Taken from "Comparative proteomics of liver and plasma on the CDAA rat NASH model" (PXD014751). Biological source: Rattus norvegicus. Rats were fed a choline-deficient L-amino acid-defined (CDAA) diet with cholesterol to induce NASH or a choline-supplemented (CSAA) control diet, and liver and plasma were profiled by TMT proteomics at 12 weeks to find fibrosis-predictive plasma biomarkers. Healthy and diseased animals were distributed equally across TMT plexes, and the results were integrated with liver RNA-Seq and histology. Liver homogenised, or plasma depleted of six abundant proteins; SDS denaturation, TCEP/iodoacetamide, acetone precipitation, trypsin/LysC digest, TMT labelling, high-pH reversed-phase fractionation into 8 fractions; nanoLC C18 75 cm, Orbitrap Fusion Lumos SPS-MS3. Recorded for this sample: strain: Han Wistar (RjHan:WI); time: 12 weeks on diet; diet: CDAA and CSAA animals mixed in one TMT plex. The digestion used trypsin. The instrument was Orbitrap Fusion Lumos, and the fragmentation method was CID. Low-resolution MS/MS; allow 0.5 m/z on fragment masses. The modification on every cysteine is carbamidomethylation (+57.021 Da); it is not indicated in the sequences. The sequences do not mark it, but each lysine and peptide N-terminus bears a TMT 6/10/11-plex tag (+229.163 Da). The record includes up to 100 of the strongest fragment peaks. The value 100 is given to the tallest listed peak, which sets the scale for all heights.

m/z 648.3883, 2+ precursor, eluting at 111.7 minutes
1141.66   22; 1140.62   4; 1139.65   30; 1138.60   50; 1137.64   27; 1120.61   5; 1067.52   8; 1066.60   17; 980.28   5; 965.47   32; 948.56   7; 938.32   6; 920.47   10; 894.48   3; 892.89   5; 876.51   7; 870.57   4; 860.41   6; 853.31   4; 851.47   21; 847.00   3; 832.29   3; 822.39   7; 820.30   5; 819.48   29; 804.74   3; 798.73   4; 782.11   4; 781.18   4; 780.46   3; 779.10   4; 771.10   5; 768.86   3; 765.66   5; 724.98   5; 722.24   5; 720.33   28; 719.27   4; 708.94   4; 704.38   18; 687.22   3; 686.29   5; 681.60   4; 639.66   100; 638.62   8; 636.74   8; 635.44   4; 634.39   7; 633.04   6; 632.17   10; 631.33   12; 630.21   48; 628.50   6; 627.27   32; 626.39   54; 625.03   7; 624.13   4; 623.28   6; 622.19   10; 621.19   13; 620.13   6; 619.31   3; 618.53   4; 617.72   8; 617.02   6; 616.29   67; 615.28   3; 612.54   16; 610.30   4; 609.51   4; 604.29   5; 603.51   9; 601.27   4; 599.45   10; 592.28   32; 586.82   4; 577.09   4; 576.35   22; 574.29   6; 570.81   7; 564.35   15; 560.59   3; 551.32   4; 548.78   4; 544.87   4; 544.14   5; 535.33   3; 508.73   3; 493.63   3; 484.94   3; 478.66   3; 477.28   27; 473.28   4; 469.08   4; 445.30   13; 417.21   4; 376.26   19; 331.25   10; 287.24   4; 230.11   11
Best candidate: TNFQVTK
Chance of being right: 0.99
PTMs: only the fixed ones
Formula: C53[13C]8H100N12[15N]2O16
Cleavages seen: 6 of 6
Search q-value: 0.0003
Protein match: Carbamoyl-phosphate synthase [ammonia], mitochondrial (Cps1, P07756)
Measured neutral mass: 1294.762 Da
Assigned peaks:
b1	331.25
y1	376.26
a2	417.21
b2	445.30
y2	477.28
a3	564.35
b3-H2O	574.29
y3	576.35
b3	592.28
p-H2O++	639.66
y4	704.38
b4	720.33
b5	819.48
b5 M+1	820.30
y5	851.47
b6	920.47
y6	965.47